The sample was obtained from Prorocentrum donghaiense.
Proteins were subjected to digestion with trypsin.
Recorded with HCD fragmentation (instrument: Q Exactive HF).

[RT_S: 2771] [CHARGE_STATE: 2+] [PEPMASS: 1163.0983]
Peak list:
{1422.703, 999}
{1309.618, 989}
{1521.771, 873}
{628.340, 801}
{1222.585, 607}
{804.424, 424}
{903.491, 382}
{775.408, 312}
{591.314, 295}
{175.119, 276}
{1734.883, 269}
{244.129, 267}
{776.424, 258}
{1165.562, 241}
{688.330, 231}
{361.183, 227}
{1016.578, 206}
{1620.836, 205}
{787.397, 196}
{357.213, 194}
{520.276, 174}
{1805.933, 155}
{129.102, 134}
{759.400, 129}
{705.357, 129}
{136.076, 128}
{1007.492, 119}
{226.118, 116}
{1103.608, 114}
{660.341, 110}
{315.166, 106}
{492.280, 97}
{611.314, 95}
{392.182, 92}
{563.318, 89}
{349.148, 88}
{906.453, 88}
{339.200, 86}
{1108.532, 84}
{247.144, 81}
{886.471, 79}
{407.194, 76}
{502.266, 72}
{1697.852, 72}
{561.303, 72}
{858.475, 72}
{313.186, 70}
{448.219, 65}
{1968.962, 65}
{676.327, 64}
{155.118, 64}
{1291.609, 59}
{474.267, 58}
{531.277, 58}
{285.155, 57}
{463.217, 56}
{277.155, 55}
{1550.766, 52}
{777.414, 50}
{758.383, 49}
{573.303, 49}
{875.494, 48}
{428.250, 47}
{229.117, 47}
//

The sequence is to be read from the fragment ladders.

The precursor ion (m/z 1163.0983, charge 2+) has a neutral mass of 2324.182 Da.

y ions in order from the C-terminus, measured from water plus a proton (19.018):
y1 175.119: +156.101 = R
y? 361.183: +186.064 = tentatively W, or A + D, or E + G, order unknown
y? 474.267: +113.084 = L/I
y? 628.340: +154.073 = tentatively G + P, order unknown
y? 775.408: +147.068 = F
y? 906.453: +131.045 = M
y? 1007.492: +101.039 = T
y? 1165.562: +158.070 = tentatively A + S, or G + T, order unknown
y? 1222.585: +57.023 = G
y? 1309.618: +87.033 = S
y? 1422.703: +113.085 = L/I
y? 1521.771: +99.068 = V
y? 1620.836: +99.065 = V
y? 1734.883: +114.047 = N
y? 1805.933: +71.050 = A
From the last y ion to the whole peptide (MH+): 519.26 = a gap, not read here

b ions read from the N-terminal end; the starting point is a proton (1.007):
b2 244.129: +243.122 = tentatively D + K, or R + S, order unknown
b3 357.213: +113.084 = L/I
b4 520.276: +163.063 = Y
b5 591.314: +71.038 = A
b6 705.357: +114.043 = N
b7 804.424: +99.067 = V
b8 903.491: +99.067 = V
b9 1016.578: +113.087 = L/I
b10 1103.608: +87.030 = S
b? 1697.852: +594.244 = a gap, not read here

So far the sequence reads (243.122 Da)LYANVVLSG(158.070 Da)TMF(154.073 Da)L(186.064 Da)R, with masses in place of the unread parts. Leu and Ile weigh the same, so both are written L.

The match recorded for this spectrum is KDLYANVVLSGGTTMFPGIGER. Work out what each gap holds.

243.122: KD, 243.122 by calculation
158.070: GT, 158.069 by calculation
154.073: PG, 154.074 by calculation
186.064: GE, 186.064 by calculation
Calculated mass 2324.183 Da; observed 2324.182 Da.

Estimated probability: 0.99
Peak assignments: {"136.076": "Imm-Y", "175.119": "y(1)", "226.118": "b(2)-H2O", "229.117": "int DL", "244.129": "b(2)", "277.155": "int LY", "285.155": "int ANV", "313.186": "int NVV", "315.166": "int LSGG", "339.200": "b(3)-H2O", "349.148": "int YAN", "357.213": "b(3)", "361.183": "y(3)", "392.182": "int DLY", "448.219": "int YANV", "463.217": "int DLYA", "474.267": "y(4)", "492.280": "a(4)", "502.266": "b(4)-H2O", "520.276": "b(4)", "563.318": "a(5)", "573.303": "b(5)-H2O", "591.314": "b(5)", "611.314": "y(6)-NH3", "628.340": "y(6)", "688.330": "b(6)-NH3", "705.357": "b(6)", "758.383": "y(7)-NH3", "775.408": "y(7)", "776.424": "a(7)", "787.397": "b(7)-NH3", "804.424": "b(7)", "875.494": "a(8)", "886.471": "b(8)-NH3", "903.491": "b(8)", "906.453": "y(8)", "1007.492": "y(9)", "1016.578": "b(9)", "1103.608": "b(10)", "1165.562": "y(11)", "1222.585": "y(12)", "1291.609": "y(13)-H2O", "1309.618": "y(13)", "1422.703": "y(14)", "1521.771": "y(15)", "1620.836": "y(16)", "1697.852": "b(16)", "1734.883": "y(17)", "1805.933": "y(18)"}